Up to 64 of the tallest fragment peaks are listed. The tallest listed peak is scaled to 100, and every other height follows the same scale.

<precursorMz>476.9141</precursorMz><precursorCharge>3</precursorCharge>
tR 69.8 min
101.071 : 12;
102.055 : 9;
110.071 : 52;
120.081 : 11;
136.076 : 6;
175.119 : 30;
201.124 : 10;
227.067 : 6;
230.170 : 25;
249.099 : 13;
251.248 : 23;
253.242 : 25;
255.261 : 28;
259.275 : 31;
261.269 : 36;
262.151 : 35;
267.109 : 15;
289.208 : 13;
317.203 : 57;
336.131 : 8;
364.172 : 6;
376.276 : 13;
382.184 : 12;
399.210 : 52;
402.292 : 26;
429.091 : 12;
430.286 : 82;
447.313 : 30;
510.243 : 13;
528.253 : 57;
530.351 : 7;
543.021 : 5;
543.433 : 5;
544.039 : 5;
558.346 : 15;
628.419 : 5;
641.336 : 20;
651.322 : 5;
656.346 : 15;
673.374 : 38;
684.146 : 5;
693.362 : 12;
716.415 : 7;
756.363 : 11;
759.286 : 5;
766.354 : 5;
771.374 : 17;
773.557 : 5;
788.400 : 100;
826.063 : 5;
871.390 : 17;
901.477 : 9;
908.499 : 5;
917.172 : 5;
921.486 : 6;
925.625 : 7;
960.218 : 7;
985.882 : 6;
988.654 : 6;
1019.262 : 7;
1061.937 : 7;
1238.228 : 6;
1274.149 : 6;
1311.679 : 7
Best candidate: [TMT6plex]-SLQDDLEHSR
Confidence in the match: almost certain, 99%
Competing matches: none in contention
Theoretical neutral mass: 1427.7208 Da
Precursor mass error: -0.2 ppm
Neutral mass: 1427.720 Da
Interpreted peaks:
101.071 : 12 Imm-Q;
102.055 : 9 Imm-E;
110.071 : 52 Imm-H;
120.081 : 11 none;
136.076 : 6 none;
175.119 : 30 y1;
201.124 : 10 none;
227.067 : 6 none;
230.170 : 25 cleaved tag;
249.099 : 13 internal EH-H2O;
251.248 : 23 none;
253.242 : 25 none;
255.261 : 28 none;
259.275 : 31 none;
261.269 : 36 none;
262.151 : 35 y2;
267.109 : 15 internal EH;
289.208 : 13 a1;
317.203 : 57 b1;
336.131 : 8 none;
364.172 : 6 none;
376.276 : 13 none;
382.184 : 12 y3-NH3;
399.210 : 52 y3;
402.292 : 26 a2;
429.091 : 12 none;
430.286 : 82 b2;
447.313 : 30 none;
510.243 : 13 y4-H2O;
528.253 : 57 y4;
530.351 : 7 a3;
543.021 : 5 none;
543.433 : 5 none;
544.039 : 5 none;
558.346 : 15 b3;
628.419 : 5 none;
641.336 : 20 y5;
651.322 : 5 none;
656.346 : 15 b4-NH3;
673.374 : 38 b4;
684.146 : 5 none;
693.362 : 12 none;
716.415 : 7 none;
756.363 : 11 y6;
759.286 : 5 none;
766.354 : 5 none;
771.374 : 17 b5-NH3;
773.557 : 5 none;
788.400 : 100 b5;
826.063 : 5 none;
871.390 : 17 y7;
901.477 : 9 b6;
908.499 : 5 none;
917.172 : 5 none;
921.486 : 6 none;
925.625 : 7 none;
960.218 : 7 none;
985.882 : 6 none;
988.654 : 6 none;
1019.262 : 7 none;
1061.937 : 7 none;
1238.228 : 6 none;
1274.149 : 6 none;
1311.679 : 7 none

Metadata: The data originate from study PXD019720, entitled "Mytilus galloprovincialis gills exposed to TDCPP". Sample species: Mytilus galloprovincialis. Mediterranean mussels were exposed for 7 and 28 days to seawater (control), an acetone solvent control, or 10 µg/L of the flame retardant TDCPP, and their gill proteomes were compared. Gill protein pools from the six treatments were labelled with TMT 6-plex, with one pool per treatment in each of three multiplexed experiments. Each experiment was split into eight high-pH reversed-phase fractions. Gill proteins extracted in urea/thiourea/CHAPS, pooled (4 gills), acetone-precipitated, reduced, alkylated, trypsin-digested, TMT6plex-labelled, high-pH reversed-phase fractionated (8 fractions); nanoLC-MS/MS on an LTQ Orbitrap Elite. Conditions of this sample: run type: fraction series; material: gills; mixed conditions: control, solvent control (acetone) and TDCPP 10 µg/L at 7 and 28 days; extract: high pH reversed-phase peptide fraction; fraction: fraction 1. Cleaved with trypsin. Note that the instrument was LTQ Orbitrap Elite.